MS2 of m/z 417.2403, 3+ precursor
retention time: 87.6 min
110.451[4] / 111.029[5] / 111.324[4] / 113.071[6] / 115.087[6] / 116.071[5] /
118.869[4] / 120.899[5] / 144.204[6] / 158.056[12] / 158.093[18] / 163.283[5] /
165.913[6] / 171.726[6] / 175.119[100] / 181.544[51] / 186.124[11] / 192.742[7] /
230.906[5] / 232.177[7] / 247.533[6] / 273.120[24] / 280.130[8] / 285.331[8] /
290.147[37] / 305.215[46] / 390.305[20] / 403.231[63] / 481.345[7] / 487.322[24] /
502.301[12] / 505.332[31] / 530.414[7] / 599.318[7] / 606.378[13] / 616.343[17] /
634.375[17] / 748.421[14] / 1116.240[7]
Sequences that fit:
1) (+304.21)-LSENVIDR: confident
Error: -0.6 ppm
Taxon: Mus musculus
Marked peaks:
y1	175.119
y3	403.231
whole tag	305.215
y2	290.147
b2	505.332
y2-NH3	273.120
b2-H2O	487.322
a1	390.305
y1-NH3	158.093
y5	616.343
b3	634.375
b4	748.421
a3	606.378
y4	502.301
y5-NH3	599.318

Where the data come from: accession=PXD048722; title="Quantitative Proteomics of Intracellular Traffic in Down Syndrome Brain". The origin of the sample is Mus musculus. Recorded for this sample: strain: Ts65Dn x B6C3F1 offspring; material: cerebral cortex synaptic fraction; extract: Triton-insoluble synaptic fraction. For digestion, trypsin was used. MS instrument: Orbitrap Fusion.